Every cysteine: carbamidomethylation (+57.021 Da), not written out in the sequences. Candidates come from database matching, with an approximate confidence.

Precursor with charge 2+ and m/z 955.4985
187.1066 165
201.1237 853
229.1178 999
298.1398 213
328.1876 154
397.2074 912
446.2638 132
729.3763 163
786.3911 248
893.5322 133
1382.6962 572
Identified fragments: 446.2638 y4, 729.3763 y7, 786.3911 y8, 1382.6962 y13, 229.1178 b2, 328.1876 b3, 397.2074 b4-H2O, 201.1237 a2, 187.1066 internal VS, 298.1398 internal PAE
Shortlist:
#1 DLVSIPAEWLGPADLADK 90%
Modified residues: none
Monoisotopic mass: 1908.9833 Da
Precursor mass error: -0.4 ppm
Intensity explained: 97%
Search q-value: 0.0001
Stretches of unproven order: D1-L2, S4-I5, P6-L10, P12-D14, L15-K18

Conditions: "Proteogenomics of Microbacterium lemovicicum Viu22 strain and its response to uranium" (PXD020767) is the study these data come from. Species of origin: Microbacterium sp. LEw-1055. Sample conditions: strain: Viu22. The protein sample was treated with trypsin for digestion. MS used: Q Exactive HF.